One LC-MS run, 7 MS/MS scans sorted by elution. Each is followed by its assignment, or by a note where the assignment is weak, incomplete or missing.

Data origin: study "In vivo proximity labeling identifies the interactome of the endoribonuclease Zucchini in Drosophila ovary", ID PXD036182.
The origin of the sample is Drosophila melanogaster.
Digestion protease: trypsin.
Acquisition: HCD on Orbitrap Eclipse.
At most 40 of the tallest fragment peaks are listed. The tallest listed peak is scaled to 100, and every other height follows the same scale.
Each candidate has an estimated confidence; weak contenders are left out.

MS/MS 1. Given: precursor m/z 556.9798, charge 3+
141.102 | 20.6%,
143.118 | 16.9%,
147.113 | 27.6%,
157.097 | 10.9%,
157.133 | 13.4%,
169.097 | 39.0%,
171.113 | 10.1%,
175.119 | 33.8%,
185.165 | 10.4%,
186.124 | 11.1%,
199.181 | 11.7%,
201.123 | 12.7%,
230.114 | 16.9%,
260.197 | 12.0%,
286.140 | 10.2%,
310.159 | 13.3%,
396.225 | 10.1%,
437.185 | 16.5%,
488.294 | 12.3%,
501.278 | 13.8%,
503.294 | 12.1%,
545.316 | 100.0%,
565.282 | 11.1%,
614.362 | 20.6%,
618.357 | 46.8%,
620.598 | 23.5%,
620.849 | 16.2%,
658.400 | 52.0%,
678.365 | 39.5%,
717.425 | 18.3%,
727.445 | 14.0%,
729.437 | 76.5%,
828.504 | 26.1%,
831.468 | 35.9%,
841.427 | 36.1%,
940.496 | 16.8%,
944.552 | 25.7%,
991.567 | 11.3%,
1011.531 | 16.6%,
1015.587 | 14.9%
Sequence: KLYC[+57.0215]IYVAIGQK[+57.0215]R
Chance of being right: 75%
Other possibilities: something unlisted (prob. 25%)
Neutral mass: 1667.918 Da
Peaks accounted for:
141.102 | 20.6% (none),
143.118 | 16.9% (int(VA-CO)),
147.113 | 27.6% (none),
157.097 | 10.9% (none),
157.133 | 13.4% (none),
169.097 | 39.0% (none),
171.113 | 10.1% (int(VA)),
175.119 | 33.8% (y1),
185.165 | 10.4% (none),
186.124 | 11.1% (none),
199.181 | 11.7% (none),
201.123 | 12.7% (none),
230.114 | 16.9% (none),
260.197 | 12.0% (none),
286.140 | 10.2% (none),
310.159 | 13.3% (none),
396.225 | 10.1% (none),
437.185 | 16.5% (int(LYC[+57.0215])),
488.294 | 12.3% (y3),
501.278 | 13.8% (none),
503.294 | 12.1% (none),
545.316 | 100.0% (y4),
565.282 | 11.1% (b4),
614.362 | 20.6% (none),
618.357 | 46.8% (none),
620.598 | 23.5% (none),
620.849 | 16.2% (none),
658.400 | 52.0% (y5),
678.365 | 39.5% (b5),
717.425 | 18.3% (none),
727.445 | 14.0% (none),
729.437 | 76.5% (y6),
828.504 | 26.1% (y7),
831.468 | 35.9% (none),
841.427 | 36.1% (b6),
940.496 | 16.8% (b7),
944.552 | 25.7% (none),
991.567 | 11.3% (y8),
1011.531 | 16.6% (b8),
1015.587 | 14.9% (none)

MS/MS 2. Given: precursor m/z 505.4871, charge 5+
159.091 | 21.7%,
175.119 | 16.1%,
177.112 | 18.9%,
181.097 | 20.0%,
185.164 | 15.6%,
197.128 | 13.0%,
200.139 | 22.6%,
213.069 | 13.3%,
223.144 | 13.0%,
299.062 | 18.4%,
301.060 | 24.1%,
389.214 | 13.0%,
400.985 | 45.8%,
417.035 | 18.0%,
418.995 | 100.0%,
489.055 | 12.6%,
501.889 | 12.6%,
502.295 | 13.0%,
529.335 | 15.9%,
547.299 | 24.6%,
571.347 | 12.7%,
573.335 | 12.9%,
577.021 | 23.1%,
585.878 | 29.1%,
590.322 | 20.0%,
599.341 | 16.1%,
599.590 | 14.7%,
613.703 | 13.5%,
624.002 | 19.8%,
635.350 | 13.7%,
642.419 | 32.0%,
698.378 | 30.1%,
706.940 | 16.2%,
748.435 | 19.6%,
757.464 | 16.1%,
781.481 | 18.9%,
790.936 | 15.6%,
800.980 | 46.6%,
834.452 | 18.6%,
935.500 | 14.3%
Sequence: ASAIVVITTSGKSAFQVSK[+57.0215]YRPR
Chance of being right: 30%
Other possibilities: something unlisted (prob. 70%)
Neutral mass: 2522.399 Da
Peaks accounted for:
159.091 | 21.7% (none),
175.119 | 16.1% (y1),
177.112 | 18.9% (none),
181.097 | 20.0% (none),
185.164 | 15.6% (none),
197.128 | 13.0% (none),
200.139 | 22.6% (none),
213.069 | 13.3% (none),
223.144 | 13.0% (none),
299.062 | 18.4% (none),
301.060 | 24.1% (none),
389.214 | 13.0% (none),
400.985 | 45.8% (none),
417.035 | 18.0% (none),
418.995 | 100.0% (none),
489.055 | 12.6% (none),
501.889 | 12.6% (precursor-H2O^5),
502.295 | 13.0% (none),
529.335 | 15.9% (none),
547.299 | 24.6% (none),
571.347 | 12.7% (none),
573.335 | 12.9% (none),
577.021 | 23.1% (none),
585.878 | 29.1% (none),
590.322 | 20.0% (y15+++),
599.341 | 16.1% (b13-H2O++),
599.590 | 14.7% (none),
613.703 | 13.5% (none),
624.002 | 19.8% (y16+++),
635.350 | 13.7% (b14-NH3++),
642.419 | 32.0% (none),
698.378 | 30.1% (y11++),
706.940 | 16.2% (none),
748.435 | 19.6% (none),
757.464 | 16.1% (none),
781.481 | 18.9% (none),
790.936 | 15.6% (y13++),
800.980 | 46.6% (none),
834.452 | 18.6% (y14++),
935.500 | 14.3% (y16++)

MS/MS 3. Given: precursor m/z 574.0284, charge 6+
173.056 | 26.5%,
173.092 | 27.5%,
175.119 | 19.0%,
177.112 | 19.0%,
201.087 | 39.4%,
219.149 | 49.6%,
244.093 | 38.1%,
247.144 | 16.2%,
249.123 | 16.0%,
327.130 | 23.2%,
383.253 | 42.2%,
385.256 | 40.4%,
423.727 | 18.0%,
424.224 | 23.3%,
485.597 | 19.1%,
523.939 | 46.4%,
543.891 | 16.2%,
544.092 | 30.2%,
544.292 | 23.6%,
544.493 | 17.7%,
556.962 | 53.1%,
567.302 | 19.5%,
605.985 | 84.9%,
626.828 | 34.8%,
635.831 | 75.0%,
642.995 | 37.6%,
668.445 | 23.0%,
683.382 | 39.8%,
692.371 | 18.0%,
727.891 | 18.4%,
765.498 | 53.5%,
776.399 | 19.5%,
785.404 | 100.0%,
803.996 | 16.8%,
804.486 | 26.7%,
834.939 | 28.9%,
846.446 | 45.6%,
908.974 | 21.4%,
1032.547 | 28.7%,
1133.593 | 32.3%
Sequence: unidentified
Neutral mass: 3438.127 Da

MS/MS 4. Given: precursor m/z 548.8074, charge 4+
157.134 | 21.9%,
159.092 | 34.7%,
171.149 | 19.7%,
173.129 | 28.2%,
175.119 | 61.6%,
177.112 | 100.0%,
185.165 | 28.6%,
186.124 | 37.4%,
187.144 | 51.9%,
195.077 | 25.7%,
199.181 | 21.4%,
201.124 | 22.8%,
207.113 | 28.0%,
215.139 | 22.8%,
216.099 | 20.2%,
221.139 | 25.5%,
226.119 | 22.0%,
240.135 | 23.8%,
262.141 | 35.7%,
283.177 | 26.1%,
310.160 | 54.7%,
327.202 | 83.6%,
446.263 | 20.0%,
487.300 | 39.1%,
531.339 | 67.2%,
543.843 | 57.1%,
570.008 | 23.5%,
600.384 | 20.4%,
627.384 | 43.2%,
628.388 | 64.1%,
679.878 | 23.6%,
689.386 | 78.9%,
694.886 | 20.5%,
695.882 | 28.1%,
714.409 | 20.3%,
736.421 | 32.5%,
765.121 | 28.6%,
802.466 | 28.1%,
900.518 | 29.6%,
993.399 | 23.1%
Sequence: KYSQTIIKSFH[+57.0215]ISGVALDK
Chance of being right: 20%
Other possibilities: KYSQTIIK[+57.0215]SFHISGVALDK (prob. 15%); something unlisted (prob. 65%)
Neutral mass: 2191.200 Da
Peaks accounted for under the best match:
157.134 | 21.9% (none),
159.092 | 34.7% (none),
171.149 | 19.7% (none),
173.129 | 28.2% (none),
175.119 | 61.6% (none),
177.112 | 100.0% (none),
185.165 | 28.6% (none),
186.124 | 37.4% (none),
187.144 | 51.9% (none),
195.077 | 25.7% (none),
199.181 | 21.4% (none),
201.124 | 22.8% (none),
207.113 | 28.0% (none),
215.139 | 22.8% (none),
216.099 | 20.2% (none),
221.139 | 25.5% (none),
226.119 | 22.0% (none),
240.135 | 23.8% (none),
262.141 | 35.7% (y2),
283.177 | 26.1% (none),
310.160 | 54.7% (none),
327.202 | 83.6% (none),
446.263 | 20.0% (y4),
487.300 | 39.1% (none),
531.339 | 67.2% (none),
543.843 | 57.1% (none),
570.008 | 23.5% (none),
600.384 | 20.4% (none),
627.384 | 43.2% (none),
628.388 | 64.1% (none),
679.878 | 23.6% (y12++),
689.386 | 78.9% (y7),
694.886 | 20.5% (none),
695.882 | 28.1% (b11++),
714.409 | 20.3% (none),
736.421 | 32.5% (y13++),
765.121 | 28.6% (none),
802.466 | 28.1% (y8),
900.518 | 29.6% (none),
993.399 | 23.1% (none)

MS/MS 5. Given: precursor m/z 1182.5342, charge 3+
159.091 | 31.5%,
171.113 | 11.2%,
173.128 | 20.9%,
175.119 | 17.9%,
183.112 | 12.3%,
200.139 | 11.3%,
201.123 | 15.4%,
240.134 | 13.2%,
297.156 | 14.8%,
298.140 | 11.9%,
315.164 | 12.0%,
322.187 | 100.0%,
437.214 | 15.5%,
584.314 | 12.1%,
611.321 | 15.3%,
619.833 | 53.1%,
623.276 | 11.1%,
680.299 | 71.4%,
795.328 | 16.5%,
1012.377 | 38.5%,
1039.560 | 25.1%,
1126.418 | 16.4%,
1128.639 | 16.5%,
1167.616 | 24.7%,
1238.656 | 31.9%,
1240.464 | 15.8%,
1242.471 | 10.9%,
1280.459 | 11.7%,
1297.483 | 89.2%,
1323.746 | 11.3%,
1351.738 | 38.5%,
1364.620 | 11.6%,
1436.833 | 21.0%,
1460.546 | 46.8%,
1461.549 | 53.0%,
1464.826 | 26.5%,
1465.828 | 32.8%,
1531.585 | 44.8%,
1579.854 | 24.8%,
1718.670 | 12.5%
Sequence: NGGNLVRLSQQALIDC[+57.0215]SWAYGNNGC[+57.0215]DGGEDFR isolated at M+2
Chance of being right: 99%
Other possibilities: none close
Formula: C147H223N47O52S2
Share of listed intensity explained: 88%
Neutral mass: 3544.581 Da (M+2 peak)
Order not fixed by the main ion series: N1-Q10, C16-W18, G24-C25, G28-E29
Peaks accounted for:
159.091 | 31.5% (imm(W)),
171.113 | 11.2% (none),
173.128 | 20.9% (int(LS-CO)),
175.119 | 17.9% (y1),
183.112 | 12.3% (int(LS-H2O)),
200.139 | 11.3% (none),
201.123 | 15.4% (int(LS)),
240.134 | 13.2% (none),
297.156 | 14.8% (none),
298.140 | 11.9% (none),
315.164 | 12.0% (none),
322.187 | 100.0% (y2),
437.214 | 15.5% (y3),
584.314 | 12.1% (b11++),
611.321 | 15.3% (b12-NH3++),
619.833 | 53.1% (b12++),
623.276 | 11.1% (y5),
680.299 | 71.4% (y6),
795.328 | 16.5% (y7),
1012.377 | 38.5% (y9),
1039.560 | 25.1% (b10),
1126.418 | 16.4% (y10),
1128.639 | 16.5% (none),
1167.616 | 24.7% (b11),
1238.656 | 31.9% (b12),
1240.464 | 15.8% (y11),
1242.471 | 10.9% (none),
1280.459 | 11.7% (y12-NH3),
1297.483 | 89.2% (y12),
1323.746 | 11.3% (a13),
1351.738 | 38.5% (b13),
1364.620 | 11.6% (none),
1436.833 | 21.0% (a14),
1460.546 | 46.8% (y13),
1461.549 | 53.0% (y13 iso1),
1464.826 | 26.5% (b14),
1465.828 | 32.8% (b14 iso1),
1531.585 | 44.8% (y14),
1579.854 | 24.8% (b15),
1718.670 | 12.5% (none)

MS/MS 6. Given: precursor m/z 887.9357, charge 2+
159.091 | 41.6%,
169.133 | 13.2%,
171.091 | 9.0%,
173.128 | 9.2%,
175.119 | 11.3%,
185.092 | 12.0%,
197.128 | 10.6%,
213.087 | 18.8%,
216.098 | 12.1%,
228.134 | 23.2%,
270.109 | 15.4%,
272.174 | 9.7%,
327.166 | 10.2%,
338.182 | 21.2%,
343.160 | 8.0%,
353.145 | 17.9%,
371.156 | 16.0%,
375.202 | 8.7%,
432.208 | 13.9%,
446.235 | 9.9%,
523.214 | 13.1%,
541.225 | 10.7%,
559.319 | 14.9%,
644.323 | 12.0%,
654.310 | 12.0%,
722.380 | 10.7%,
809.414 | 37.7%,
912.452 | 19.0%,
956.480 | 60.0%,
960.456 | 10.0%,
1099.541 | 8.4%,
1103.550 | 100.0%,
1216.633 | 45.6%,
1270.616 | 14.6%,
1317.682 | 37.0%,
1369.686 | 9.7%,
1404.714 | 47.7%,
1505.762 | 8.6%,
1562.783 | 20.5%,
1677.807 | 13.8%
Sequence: PDGTSTLFFSYLSSPR
Chance of being right: 99%
Other possibilities: none close
Formula: C81H119N19O26
Share of listed intensity explained: 67%
Neutral mass: 1773.857 Da
Order not fixed by the main ion series: none
Peaks accounted for:
159.091 | 41.6% (none),
169.133 | 13.2% (none),
171.091 | 9.0% (none),
173.128 | 9.2% (none),
175.119 | 11.3% (y1),
185.092 | 12.0% (a2),
197.128 | 10.6% (none),
213.087 | 18.8% (b2),
216.098 | 12.1% (none),
228.134 | 23.2% (none),
270.109 | 15.4% (b3),
272.174 | 9.7% (y2),
327.166 | 10.2% (none),
338.182 | 21.2% (none),
343.160 | 8.0% (a4),
353.145 | 17.9% (b4-H2O),
371.156 | 16.0% (b4),
375.202 | 8.7% (none),
432.208 | 13.9% (none),
446.235 | 9.9% (y4),
523.214 | 13.1% (none),
541.225 | 10.7% (b6-H2O),
559.319 | 14.9% (y5),
644.323 | 12.0% (none),
654.310 | 12.0% (b7-H2O),
722.380 | 10.7% (y6),
809.414 | 37.7% (y7),
912.452 | 19.0% (none),
956.480 | 60.0% (y8),
960.456 | 10.0% (none),
1099.541 | 8.4% (none),
1103.550 | 100.0% (y9),
1216.633 | 45.6% (y10),
1270.616 | 14.6% (none),
1317.682 | 37.0% (y11),
1369.686 | 9.7% (none),
1404.714 | 47.7% (y12),
1505.762 | 8.6% (y13),
1562.783 | 20.5% (y14),
1677.807 | 13.8% (y15)

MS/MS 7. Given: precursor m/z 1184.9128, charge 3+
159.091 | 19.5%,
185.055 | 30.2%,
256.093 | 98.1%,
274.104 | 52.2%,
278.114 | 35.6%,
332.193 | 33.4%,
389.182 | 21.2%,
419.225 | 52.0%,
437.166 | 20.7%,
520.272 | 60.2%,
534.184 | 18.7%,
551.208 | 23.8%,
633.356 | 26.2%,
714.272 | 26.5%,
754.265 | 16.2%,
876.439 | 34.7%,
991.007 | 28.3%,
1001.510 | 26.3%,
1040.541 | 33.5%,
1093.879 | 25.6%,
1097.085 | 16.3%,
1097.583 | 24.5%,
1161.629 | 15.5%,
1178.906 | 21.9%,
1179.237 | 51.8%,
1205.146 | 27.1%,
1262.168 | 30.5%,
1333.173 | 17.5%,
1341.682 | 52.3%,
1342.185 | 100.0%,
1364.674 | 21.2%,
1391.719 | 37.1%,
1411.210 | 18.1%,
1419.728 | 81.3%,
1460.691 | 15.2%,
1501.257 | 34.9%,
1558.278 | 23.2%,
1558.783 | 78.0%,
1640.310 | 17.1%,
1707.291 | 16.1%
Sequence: DSAYNYGVC[+57.0215]NSKIVALRFENQFVNEITSGQK isolated at M+1
Chance of being right: 90%
Other possibilities: none close
Formula: C155H239N43O51S
Share of listed intensity explained: 82%
Neutral mass: 3551.717 Da (M+1 peak)
Order not fixed by the main ion series: D1-A3, G7-V8, C9-K12, A15-E19, N20-V23, N24-E25, G29-K31
Peaks accounted for:
159.091 | 19.5% (none),
185.055 | 30.2% (b2-H2O),
256.093 | 98.1% (b3-H2O),
274.104 | 52.2% (b3),
278.114 | 35.6% (int(YN)),
332.193 | 33.4% (y3),
389.182 | 21.2% (none),
419.225 | 52.0% (y4),
437.166 | 20.7% (b4),
520.272 | 60.2% (y5),
534.184 | 18.7% (b5-NH3),
551.208 | 23.8% (b5),
633.356 | 26.2% (y6),
714.272 | 26.5% (b6),
754.265 | 16.2% (b7-NH3),
876.439 | 34.7% (y8),
991.007 | 28.3% (y17++),
1001.510 | 26.3% (none),
1040.541 | 33.5% (y18++),
1093.879 | 25.6% (none),
1097.085 | 16.3% (y19++),
1097.583 | 24.5% (y19++ iso1),
1161.629 | 15.5% (none),
1178.906 | 21.9% (precursor-NH3+++),
1179.237 | 51.8% (precursor-NH3+++ iso1),
1205.146 | 27.1% (none),
1262.168 | 30.5% (none),
1333.173 | 17.5% (y23-NH3++),
1341.682 | 52.3% (y23++),
1342.185 | 100.0% (y23++ iso1),
1364.674 | 21.2% (y12),
1391.719 | 37.1% (none),
1411.210 | 18.1% (y25-NH3++),
1419.728 | 81.3% (y25++),
1460.691 | 15.2% (none),
1501.257 | 34.9% (y26++),
1558.278 | 23.2% (y27++),
1558.783 | 78.0% (y27++ iso1),
1640.310 | 17.1% (none),
1707.291 | 16.1% (none)